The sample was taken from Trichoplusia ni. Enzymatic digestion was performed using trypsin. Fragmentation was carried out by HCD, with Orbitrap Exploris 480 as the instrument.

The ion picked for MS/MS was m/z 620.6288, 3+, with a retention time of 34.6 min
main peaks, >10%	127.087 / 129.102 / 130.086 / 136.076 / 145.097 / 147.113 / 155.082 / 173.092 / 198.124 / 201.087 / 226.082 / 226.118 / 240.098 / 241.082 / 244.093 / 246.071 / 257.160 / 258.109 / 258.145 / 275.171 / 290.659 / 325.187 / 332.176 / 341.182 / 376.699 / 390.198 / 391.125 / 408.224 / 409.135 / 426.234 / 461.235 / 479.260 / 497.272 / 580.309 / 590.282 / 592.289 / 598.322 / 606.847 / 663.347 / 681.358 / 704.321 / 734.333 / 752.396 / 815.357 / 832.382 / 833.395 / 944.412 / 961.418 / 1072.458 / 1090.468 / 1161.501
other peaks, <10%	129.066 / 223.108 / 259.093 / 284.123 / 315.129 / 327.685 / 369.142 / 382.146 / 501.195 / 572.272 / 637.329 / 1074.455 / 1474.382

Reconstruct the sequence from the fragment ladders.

The precursor at m/z 620.6288 with charge 3+ has a neutral mass of 1858.865 Da.

y series, read from the C-terminus, starting from water plus a proton (19.018):
y1 147.113: +128.095 = K
y2 275.171: +128.058 = Q
y3 390.198: +115.027 = D
y4 461.235: +71.037 = A
y5 590.282: +129.047 = E
y6 704.321: +114.039 = N
y7 832.382: +128.061 = Q
y8 961.418: +129.036 = E
y9 1090.468: +129.050 = E
y10 1161.501: +71.033 = A
Delta mass, final y ion to intact peptide (MH+): 698.37 = a stretch of undetermined residues

The b series goes from the N-terminus, and its starting value is a proton (1.007):
b1 155.082: +154.075 = P with the terminal +57.02
b2 226.118: +71.036 = A
b3 325.187: +99.069 = V
b4 426.234: +101.047 = T
b5 497.272: +71.038 = A
b6 598.322: +101.050 = T

b 598.322 plus y 1161.501 differs from the neutral mass plus two protons by 101.06 = T

Result: (cam)-PAVTATTAEEQNEADQK, 1858.854 Da (calculated).

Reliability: 90%
Annotation:
ion	m/z
a(1)+	127.087
y(1)-H2O+	129.102
y(1)-NH3+	130.086
internal TA-CO	145.097
y(1)+	147.113
b(1)+	155.082
internal TA	173.092
a(2)+	198.124
internal AE	201.087
internal NE-H2O	226.082
b(2)+	226.118
internal EQ-H2O	240.098
internal EE-H2O	241.082
internal NE	244.093
y(2)-H2O+	257.160
internal EQ	258.109
y(2)-NH3+	258.145
internal EE	259.093
y(2)+	275.171
internal NEA	315.129
b(3)+	325.187
y(3)+	390.198
b(4)-H2O+	408.224
b(4)+	426.234
y(4)+	461.235
b(5)-H2O+	479.260
b(5)+	497.272
internal EEQN	501.195
y(5)-H2O+	572.272
b(6)-H2O+	580.309
y(5)+	590.282
b(6)+	598.322
b(7)-H2O+	681.358
y(6)+	704.321
b(8)-H2O+	752.396
y(7)-NH3+	815.357
y(7)+	832.382
y(8)+	961.418
y(9)-H2O+	1072.458
y(9)+	1090.468
y(10)+	1161.501